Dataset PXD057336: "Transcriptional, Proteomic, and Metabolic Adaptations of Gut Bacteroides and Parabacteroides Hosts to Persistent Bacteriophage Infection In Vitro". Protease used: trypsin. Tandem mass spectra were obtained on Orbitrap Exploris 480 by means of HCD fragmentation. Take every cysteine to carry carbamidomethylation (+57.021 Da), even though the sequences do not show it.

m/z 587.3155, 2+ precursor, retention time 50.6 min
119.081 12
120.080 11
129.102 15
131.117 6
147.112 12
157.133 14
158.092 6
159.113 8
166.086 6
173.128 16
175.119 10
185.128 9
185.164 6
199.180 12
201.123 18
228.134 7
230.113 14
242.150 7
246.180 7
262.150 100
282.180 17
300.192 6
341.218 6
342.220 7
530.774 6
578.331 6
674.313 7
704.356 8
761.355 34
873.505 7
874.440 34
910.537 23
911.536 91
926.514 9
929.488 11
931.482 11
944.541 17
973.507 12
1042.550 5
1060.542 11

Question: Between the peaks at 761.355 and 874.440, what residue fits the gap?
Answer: The match is leucine or isoleucine (L/I): gap 113.085, residue mass 113.084.

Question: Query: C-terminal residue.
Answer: Lysine, written K.

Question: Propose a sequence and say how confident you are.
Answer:
* LSVLSQDHFK (prob. 99%)

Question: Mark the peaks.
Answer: 147.11 = y(1); 761.36 = y(6); 874.44 = y(7); 973.51 = y(8); 1060.54 = y(9); 530.77 = y(9)^2; 201.12 = b(2); 300.19 = b(3); 129.10 = y(1)-18; 282.18 = b(3)-18; 173.13 = a(2); 120.08 = imm(F)

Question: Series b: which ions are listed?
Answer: b2 and b3.

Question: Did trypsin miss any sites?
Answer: It has none.

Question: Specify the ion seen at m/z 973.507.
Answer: The peak at m/z 973.507 belongs to y(8), i.e. the last 8 residues (VLSQDHFK), charge 1+.